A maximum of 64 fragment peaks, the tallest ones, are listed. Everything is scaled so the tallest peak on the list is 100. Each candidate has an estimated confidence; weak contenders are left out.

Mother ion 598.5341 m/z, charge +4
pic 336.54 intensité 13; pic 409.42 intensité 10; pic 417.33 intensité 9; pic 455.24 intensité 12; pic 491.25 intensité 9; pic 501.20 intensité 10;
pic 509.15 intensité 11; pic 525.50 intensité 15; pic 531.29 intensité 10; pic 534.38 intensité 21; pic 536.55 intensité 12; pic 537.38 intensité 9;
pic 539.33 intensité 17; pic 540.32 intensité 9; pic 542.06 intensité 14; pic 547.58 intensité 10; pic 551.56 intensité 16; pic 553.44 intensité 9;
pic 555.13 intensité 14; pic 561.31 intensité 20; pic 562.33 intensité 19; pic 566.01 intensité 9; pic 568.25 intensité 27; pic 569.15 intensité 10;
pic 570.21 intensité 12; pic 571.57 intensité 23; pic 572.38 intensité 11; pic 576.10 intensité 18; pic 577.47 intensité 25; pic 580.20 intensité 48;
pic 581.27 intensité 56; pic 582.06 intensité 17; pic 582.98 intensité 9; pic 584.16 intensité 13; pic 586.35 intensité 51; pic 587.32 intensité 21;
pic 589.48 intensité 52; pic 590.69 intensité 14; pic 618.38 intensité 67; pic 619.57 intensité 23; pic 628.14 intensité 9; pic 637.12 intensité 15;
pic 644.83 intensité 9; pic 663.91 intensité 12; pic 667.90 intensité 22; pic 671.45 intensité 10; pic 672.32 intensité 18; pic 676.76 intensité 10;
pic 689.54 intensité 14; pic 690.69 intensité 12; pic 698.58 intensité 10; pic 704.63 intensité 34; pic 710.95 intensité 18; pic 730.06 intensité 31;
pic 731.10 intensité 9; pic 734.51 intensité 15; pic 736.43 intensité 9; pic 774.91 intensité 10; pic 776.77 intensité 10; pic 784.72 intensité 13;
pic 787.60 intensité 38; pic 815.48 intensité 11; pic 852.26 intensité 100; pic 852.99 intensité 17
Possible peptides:
  YVELGHEDEVTADDEAGTITVK (0.90)
Modifications: none
Molecular formula: C102H159N25O41
Mass error: -2.2 ppm
Backbone bonds with an ion: 6 of 21
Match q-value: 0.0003
From protein: Glyceraldehyde-3-phosphate dehydrogenase (SAMN02745229_03712, A0A1M6EF42)
Fragment matches: y5 561.31 | b10++ 586.35 | y6 618.38 | y6 iso1 619.57 | b12++ or y7-NH3 672.32 | y7 689.54 | b13++ 730.06 | b14++ 787.60 | b15++ 852.26

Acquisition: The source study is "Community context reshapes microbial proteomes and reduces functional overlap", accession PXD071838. Proteins were digested with trypsin. The fragments were produced by CID. Fragments were measured at unit resolution, so match them within 0.5 m/z.